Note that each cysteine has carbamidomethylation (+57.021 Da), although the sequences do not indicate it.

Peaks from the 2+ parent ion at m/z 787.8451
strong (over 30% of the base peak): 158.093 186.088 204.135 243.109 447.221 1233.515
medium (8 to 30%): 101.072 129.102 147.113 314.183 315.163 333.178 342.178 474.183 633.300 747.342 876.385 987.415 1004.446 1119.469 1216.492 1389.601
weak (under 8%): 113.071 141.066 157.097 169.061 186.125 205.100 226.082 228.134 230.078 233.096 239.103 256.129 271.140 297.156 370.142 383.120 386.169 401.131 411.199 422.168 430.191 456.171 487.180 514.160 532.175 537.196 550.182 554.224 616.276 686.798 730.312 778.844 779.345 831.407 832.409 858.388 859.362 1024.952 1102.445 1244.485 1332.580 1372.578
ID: NAGVNDQENWNEGK
Chance of being right: 99%
Modified residues: none
Error: -0.0 ppm
Matched intensity: 85%
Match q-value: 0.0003
Observed mass: 1573.676 Da
Residues whose order the peaks leave open: N1-A2
Fragment matches: 147.113: y1; 204.135: y2; 333.178: y3; 447.221: y4; 633.300: y5; 747.342: y6; 876.385: y7; 1004.446: y8; 1119.469: y9; 1233.515: y10; 1332.580: y11; 1389.601: y12; 186.088: b2; 243.109: b3; 342.178: b4; 129.102: y1-H2O; 186.125: y2-H2O; 315.163: y3-H2O; 430.191: y4-NH3; 616.276: y5-NH3; 730.312: y6-NH3; 859.362: y7-NH3; 987.415: y8-NH3; 1102.445: y9-NH3; 1216.492: y10-NH3; 1372.578: y12-NH3; 686.798: y12-NH3++; 169.061: b2-NH3; 226.082: b3-NH3; 554.224: b6-NH3; 158.093: a2; 314.183: a4; 778.844: parent-H2O++; 157.097: internal GV; 228.134: internal AGV; 230.078: internal ND; 271.140: internal GVN; 386.169: internal GVND; 487.180: internal NDQE; 101.072: imm Q

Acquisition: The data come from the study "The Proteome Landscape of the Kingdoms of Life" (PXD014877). The sample: organism: Gallus gallus; fraction: high-pH fraction 7. The peptides come from proteins digested with trypsin. Recorded with HCD fragmentation (instrument: Q Exactive).